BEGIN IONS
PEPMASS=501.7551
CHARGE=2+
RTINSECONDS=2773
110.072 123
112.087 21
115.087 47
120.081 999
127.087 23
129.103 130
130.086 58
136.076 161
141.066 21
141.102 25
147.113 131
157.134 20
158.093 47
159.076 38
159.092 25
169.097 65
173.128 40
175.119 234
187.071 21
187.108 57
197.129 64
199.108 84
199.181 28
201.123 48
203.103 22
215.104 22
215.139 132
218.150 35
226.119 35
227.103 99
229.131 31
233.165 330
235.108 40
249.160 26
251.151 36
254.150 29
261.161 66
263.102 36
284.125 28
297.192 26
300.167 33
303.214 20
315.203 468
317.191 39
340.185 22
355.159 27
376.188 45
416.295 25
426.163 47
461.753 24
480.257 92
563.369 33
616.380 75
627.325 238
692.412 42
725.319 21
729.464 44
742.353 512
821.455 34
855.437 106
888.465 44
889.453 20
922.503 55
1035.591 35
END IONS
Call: FLDFYAAR [confident, 99%]
Mods: none
Molecular formula: C49H67N11O12
Calculated mass: 1001.4971 Da
Bond coverage: 6 of 7
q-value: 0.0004
Measured neutral mass: 1001.496 Da
Stretches of unproven order: none
Ions assigned: 120.081 is F immonium | 742.353 is y6 | 233.165 is a2 | 627.325 is y5 | 175.119 is y1 | 136.076 is Y immonium | 855.437 is y7 | 480.257 is y4 | 261.161 is b2 | 426.163 is int(DFY) | 158.093 is y1-NH3 | 376.188 is b3 | 235.108 is int(YA) | 317.191 is y3 | 263.102 is int(DF) | 300.167 is y3-NH3 | 229.131 is y2-NH3 | 112.087 is R-NH3 immonium

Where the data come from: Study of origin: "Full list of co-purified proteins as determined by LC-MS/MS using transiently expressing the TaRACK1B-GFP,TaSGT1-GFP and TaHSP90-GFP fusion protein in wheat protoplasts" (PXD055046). This sample is of Triticum aestivum origin. Conditions of this sample: material: protoplasts; genotype: transient expression of TaSGT1-GFP; treatment: bait TaSGT1-GFP; time: 16 h after transfection; extract: immunoprecipitation eluate. The proteins had been digested by trypsin. Fragmentation: HCD.